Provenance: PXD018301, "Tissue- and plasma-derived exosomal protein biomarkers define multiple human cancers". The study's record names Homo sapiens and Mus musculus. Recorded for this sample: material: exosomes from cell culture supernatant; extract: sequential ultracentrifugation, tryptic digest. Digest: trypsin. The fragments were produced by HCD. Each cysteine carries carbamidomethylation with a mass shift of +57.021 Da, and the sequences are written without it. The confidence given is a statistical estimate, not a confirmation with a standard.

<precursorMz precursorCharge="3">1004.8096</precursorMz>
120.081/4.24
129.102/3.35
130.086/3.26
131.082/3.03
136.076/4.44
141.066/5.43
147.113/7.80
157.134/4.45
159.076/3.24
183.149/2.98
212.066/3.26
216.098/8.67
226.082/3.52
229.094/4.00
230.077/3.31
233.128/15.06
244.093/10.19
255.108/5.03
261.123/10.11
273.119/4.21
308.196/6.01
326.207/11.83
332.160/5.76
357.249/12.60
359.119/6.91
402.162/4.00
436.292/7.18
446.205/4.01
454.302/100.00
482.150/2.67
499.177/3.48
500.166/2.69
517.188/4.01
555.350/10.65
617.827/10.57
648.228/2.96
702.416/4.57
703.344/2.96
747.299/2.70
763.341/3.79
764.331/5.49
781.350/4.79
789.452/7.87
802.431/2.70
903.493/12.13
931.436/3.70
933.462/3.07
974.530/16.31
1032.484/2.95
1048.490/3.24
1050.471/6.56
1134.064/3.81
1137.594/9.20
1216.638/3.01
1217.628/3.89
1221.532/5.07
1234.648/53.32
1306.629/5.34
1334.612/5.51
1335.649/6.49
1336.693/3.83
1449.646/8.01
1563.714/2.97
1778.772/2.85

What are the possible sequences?
GTNEDMVFRGNIDNNTPYANSFTPPIK (99%)

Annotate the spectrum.
120.081 [imm F], 129.102 [y1-18], 130.086 [y1-17], 131.082 [a2], 136.076 [imm Y], 141.066 [b2-18], 147.113 [y1], 159.076 [b2], 216.098 [int(TN)], 226.082 [int(NE-18)], 229.094 [int(NN)], 230.077 [int(DN)], 233.128 [int(PY-28)], 244.093 [int(NE)], 255.108 [b3-18], 261.123 [int(PY)], 273.119 [b3], 308.196 [int(PPI)], 332.160 [int(PYA)], 357.249 [y3], 359.119 [int(NED)], 402.162 [b4], 436.292 [y4-18], 446.205 [int(PYAN)], 454.302 [y4], 499.177 [b5-18], 500.166 [b5-17], 517.188 [b5], 555.350 [y5], 617.827 [y11(2+)], 648.228 [b6], 702.416 [y6], 747.299 [b7], 789.452 [y7], 903.493 [y8], 974.530 [y9], 1050.471 [b9], 1137.594 [y10], 1216.638 [y11-18], 1217.628 [y11-17], 1221.532 [b11], 1234.648 [y11], 1334.612 [b12], 1449.646 [b13], 1778.772 [b16]

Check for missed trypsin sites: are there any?
1; cleavage was missed after R9.

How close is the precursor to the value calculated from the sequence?
The theoretical value, m/z 1004.8101, yields a relative error of -0.5 ppm.

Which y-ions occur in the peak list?
y1, y3, y4, y5, y6, y7, y8, y9, y10 and y11.